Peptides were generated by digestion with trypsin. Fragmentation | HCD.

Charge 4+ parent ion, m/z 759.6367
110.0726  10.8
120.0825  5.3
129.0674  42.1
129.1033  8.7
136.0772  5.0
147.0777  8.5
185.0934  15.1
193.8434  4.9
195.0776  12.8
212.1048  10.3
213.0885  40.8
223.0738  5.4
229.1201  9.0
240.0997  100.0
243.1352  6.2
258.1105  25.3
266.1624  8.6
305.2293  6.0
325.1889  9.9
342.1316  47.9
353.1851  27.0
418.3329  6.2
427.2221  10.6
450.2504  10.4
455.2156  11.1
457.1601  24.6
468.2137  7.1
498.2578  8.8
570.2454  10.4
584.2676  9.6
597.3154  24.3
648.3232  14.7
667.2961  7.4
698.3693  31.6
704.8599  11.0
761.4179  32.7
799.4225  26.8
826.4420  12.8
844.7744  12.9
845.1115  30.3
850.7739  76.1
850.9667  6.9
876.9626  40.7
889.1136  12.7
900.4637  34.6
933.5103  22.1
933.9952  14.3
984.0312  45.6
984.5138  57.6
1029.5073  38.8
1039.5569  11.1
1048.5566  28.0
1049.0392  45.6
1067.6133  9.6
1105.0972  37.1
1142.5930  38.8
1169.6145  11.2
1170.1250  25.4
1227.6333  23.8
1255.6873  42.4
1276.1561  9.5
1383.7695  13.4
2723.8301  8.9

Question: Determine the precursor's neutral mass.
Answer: 3034.518 Da; that is (m/z − 1.00728) times 4.

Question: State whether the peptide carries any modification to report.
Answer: No, nothing to report.

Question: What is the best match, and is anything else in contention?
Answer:
#1 EQLDPDELETITMHKILETTTFFQR (almost certain, 99%)

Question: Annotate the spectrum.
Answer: 240.0997 (b2-H2O); 850.7739 (y21+++); 342.1316 (internal PDE); 984.0312 (y16++); 1255.6873 (y10); 213.0885 (internal DP); 876.9626 (y14++); 1142.5930 (y9); 1029.5073 (y8); 1105.0972 (y18++); 900.4637 (y7); 698.3693 (y5); 1048.5566 (y17++); 353.1851 (b3-H2O); 799.4225 (y6); 1170.1250 (y19++ iso1); 258.1105 (b2); 457.1601 (internal DPDE); 597.3154 (y4); 933.5103 (y15++); 185.0934 (internal DP-CO); 1383.7695 (y11); 826.4420 (y13++); 889.1136 (y22+++); 1169.6145 (y19++); 1039.5569 (y17-H2O++); 455.2156 (internal PDEL); 110.0726 (Imm-H); 450.2504 (y3); 229.1201 (internal LD); 266.1624 (internal HK); 468.2137 (b4-H2O); 243.1352 (internal EL); 120.0825 (Imm-F)

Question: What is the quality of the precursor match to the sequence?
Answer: theoretical_mz=759.6312; error=+7.2 ppm.

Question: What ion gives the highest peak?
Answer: The signal at m/z 240.0997 is annotated b2-H2O: the first 2 residues (EQ), charge 1+ after loss of water.

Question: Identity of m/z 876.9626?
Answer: For m/z 876.9626, the assignment is y14++: the last 14 residues (TMHKILETTTFFQR), charge 2+.